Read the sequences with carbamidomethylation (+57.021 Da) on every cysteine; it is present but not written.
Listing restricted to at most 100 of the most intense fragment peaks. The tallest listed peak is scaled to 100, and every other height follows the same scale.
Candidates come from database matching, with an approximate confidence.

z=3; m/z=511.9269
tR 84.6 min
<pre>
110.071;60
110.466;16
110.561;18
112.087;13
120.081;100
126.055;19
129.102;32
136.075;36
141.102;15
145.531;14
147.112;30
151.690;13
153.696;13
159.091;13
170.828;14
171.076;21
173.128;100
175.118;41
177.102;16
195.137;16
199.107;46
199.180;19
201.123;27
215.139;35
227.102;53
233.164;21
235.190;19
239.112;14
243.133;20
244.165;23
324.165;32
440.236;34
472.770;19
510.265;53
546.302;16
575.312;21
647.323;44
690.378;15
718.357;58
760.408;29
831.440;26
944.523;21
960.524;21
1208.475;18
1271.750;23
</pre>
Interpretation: ESPEFLLAHAYTR (prob. 0.99)
Mods: none; Monoisotopic mass: 1532.7623 Da; Precursor error: -2.3 ppm; Intensity explained: 40%; Bond coverage: 7 of 12; Protein match: Heme oxygenase (HMOX1, A0A671TVL9); Observed mass: 1532.759 Da; Residues whose order the peaks leave open: E1-E4, A10-T12
Peak annotations: 110.071: imm H, 112.087: imm R-NH3, 120.081: imm F, 136.075: imm Y, 175.118: y1, 324.165: y5^2, 472.770: y8^2, 510.265: y4, 546.302: y9^2, 647.323: y5, 718.357: y6, 831.440: y7, 944.523: y8

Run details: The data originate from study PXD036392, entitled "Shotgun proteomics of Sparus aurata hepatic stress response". The sample was obtained from Sparus aurata. Sample details: material: liver; trial: overcrowding; time: 54 days. Protein cleavage by trypsin. Instrument = Q Exactive.